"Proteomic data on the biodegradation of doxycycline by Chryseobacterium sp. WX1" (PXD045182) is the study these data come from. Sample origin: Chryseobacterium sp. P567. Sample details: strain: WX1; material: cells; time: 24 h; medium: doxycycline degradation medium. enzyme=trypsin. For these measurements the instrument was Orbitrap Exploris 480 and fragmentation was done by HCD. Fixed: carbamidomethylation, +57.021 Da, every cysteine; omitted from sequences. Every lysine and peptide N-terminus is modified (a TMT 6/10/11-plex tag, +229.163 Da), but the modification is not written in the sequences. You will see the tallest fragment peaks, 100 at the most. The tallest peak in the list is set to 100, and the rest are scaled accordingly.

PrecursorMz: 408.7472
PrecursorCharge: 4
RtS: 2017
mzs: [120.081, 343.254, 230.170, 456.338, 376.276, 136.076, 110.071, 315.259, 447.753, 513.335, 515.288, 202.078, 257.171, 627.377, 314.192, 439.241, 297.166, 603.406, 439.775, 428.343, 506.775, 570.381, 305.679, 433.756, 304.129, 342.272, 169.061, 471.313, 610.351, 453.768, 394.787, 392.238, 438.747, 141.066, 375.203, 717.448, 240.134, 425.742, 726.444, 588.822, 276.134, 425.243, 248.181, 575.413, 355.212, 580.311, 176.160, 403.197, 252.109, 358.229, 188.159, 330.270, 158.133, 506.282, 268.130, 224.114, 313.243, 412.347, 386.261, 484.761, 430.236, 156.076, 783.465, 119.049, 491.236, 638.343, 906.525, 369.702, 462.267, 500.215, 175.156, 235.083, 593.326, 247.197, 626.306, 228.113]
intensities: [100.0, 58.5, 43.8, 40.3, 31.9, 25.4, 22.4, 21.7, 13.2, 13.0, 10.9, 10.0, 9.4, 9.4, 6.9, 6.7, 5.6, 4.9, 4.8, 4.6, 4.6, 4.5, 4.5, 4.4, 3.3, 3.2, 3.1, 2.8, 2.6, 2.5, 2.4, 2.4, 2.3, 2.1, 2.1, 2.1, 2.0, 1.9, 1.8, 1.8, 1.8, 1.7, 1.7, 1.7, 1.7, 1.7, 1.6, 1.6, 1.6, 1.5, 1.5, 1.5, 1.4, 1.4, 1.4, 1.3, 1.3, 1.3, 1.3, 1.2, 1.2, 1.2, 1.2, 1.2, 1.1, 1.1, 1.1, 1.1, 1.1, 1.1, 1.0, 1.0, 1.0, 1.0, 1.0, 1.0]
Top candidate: ILFYT(-h2o)GVNHK (fairly high)
Chemical formula: C73[13C]8H124N16[15N]2O17 | Precursor error: -0.2 ppm | Share of listed intensity explained: 82% | Backbone bonds with an ion: 9 of 9 | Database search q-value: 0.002 | Order taken from the database: none
Assignments: 110.071 -> imm(H); 120.081 -> imm(F); 136.076 -> imm(Y); 141.066 -> int(T(-h2o)G); 224.114 -> int(NH-28); 230.170 -> whole tag; 240.134 -> int(T(-h2o)GV); 252.109 -> int(NH); 257.171 -> y2^2+; 304.129 -> int(YT(-h2o)G); 305.679 -> y3-17^2+; 314.192 -> y3^2+; 315.259 -> a1; 343.254 -> b1; 355.212 -> y4-17^2+; 376.276 -> y1; 392.238 -> y5^2+; 403.197 -> int(YT(-h2o)GV); 425.243 -> y6-17^2+; 428.343 -> a2; 433.756 -> y6^2+; 456.338 -> b2; 506.282 -> y7-18^2+; 506.775 -> y7-17^2+; 513.335 -> y2; 515.288 -> y7^2+; 575.413 -> a3; 580.311 -> y8-17^2+; 588.822 -> y8^2+; 603.406 -> b3; 610.351 -> y3-17; 627.377 -> y3; 726.444 -> y4; 783.465 -> y5; 906.525 -> b6